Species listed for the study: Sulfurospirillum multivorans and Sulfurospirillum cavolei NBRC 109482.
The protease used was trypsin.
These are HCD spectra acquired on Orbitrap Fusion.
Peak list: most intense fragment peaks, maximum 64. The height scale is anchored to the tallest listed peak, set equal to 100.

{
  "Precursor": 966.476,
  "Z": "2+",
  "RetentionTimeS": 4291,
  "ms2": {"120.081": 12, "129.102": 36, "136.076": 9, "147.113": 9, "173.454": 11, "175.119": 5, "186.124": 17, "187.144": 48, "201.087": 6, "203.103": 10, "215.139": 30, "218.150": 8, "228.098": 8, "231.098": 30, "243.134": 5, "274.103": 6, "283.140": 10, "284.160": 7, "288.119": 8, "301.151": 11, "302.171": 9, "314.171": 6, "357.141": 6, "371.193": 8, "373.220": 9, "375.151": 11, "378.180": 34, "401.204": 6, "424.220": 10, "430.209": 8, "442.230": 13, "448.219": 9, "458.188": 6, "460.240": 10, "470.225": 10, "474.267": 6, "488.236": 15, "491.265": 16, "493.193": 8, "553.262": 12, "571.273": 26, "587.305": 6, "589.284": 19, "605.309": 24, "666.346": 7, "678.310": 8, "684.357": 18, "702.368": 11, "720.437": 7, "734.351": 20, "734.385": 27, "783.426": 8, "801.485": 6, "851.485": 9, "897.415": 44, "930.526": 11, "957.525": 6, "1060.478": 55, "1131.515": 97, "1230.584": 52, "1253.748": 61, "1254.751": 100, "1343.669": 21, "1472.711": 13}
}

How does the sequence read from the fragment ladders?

Precursor m/z = 966.476, charge = 2+, neutral mass = 1930.937 Da.

Start at 19.018 (water plus a proton) and follow the y series from the C-terminus:
y1 147.113: +128.095 = K
y2 218.150: +71.037 = A
y3 378.180: +160.030 = C(+57.02)
y4 491.265: +113.085 = L/I
y5 605.309: +114.044 = N
y6 734.351: +129.042 = E
y7 897.415: +163.064 = Y
y8 1060.478: +163.063 = Y
y9 1131.515: +71.037 = A
y10 1230.584: +99.069 = V
y11 1343.669: +113.085 = L/I
y12 1472.711: +129.042 = E
Between the last y ion and the whole peptide (MH+): 459.23 = a gap (residues unknown)

The b-ion series, read from the N-terminus, with a start of 1.007 (one proton):
b2 215.139: +214.132 = a mass that would fit L/I + T
b3 302.171: +87.032 = S
b5 460.240: +158.069 = a mass that would fit A + S, or G + T
b6 589.284: +129.044 = E
b7 702.368: +113.084 = L/I

Partial sequence: <gap 214.132>S<gap 158.069>ELVAYYENLC(+57.02)AK. Leu and Ile weigh the same, so both are written L.

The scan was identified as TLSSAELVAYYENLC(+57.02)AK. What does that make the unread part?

TL accounts for the 214.132 gap (calc. 214.132).
SA accounts for the 158.069 gap (calc. 158.069).
The peptide's calculated mass is 1930.935 Da.

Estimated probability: 99%
Fragment matches: y9 1131.515, y8 1060.478, y10 1230.584, a2 187.144, y7 897.415, y1-H2O 129.102, y3 378.180, b2 215.139, b6-H2O 571.273, y5 605.309, y11 1343.669, y6 734.351, b6 589.284, b7-H2O 684.357, y4 491.265, b5-H2O 442.230, y12 1472.711, b7 702.368, int SSAE 375.151, b5 460.240, Y immonium 136.076, y1 147.113, b3 302.171, y2 218.150, int SAE 288.119, b8-H2O 783.426, b4-H2O 371.193, b3-H2O 284.160, int AEL 314.171, int AE 201.087, int SAEL 401.204, int EL 243.134